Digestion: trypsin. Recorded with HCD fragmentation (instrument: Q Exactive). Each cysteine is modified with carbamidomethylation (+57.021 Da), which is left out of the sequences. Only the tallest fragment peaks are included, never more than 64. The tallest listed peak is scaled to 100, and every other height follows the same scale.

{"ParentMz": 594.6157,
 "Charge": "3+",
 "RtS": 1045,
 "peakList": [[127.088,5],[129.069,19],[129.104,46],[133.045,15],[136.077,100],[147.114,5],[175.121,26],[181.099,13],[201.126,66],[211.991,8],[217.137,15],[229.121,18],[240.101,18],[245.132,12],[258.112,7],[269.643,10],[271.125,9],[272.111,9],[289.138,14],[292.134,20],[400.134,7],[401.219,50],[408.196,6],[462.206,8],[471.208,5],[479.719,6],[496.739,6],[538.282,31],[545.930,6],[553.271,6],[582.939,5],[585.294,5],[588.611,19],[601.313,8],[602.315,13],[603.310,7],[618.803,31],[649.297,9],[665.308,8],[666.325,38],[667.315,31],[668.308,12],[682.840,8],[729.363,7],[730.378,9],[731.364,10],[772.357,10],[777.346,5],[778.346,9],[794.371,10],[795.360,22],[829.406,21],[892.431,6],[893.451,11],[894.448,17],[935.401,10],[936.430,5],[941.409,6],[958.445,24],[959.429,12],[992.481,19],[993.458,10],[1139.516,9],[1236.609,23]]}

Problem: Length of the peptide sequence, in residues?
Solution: Number of residues: 13.

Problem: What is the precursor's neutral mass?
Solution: 1780.825 Da, i.e. (m/z − 1.00728) × 3.

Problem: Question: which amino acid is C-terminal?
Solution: Arginine (R).

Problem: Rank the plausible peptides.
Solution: EQCKPFYYQHPER, very high, 99%

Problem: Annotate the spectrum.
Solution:
m/z 133.05: C(cam) immonium
m/z 136.08: Y immonium
m/z 175.12: y1
m/z 217.14: PF-CO internal
m/z 240.10: b2-H2O
m/z 245.13: PF internal
m/z 258.11: b2
m/z 269.64: y4^2+
m/z 289.14: CK internal
m/z 292.13: YQ internal
m/z 400.13: b3-H2O
m/z 401.22: y3
m/z 408.20: PFY internal
m/z 496.74: y7^2+
m/z 538.28: y4
m/z 588.61: p-H2O^3+
m/z 618.80: y9^2+
m/z 772.36: b6-H2O
m/z 795.36: b12-H2O^2+
m/z 829.41: y6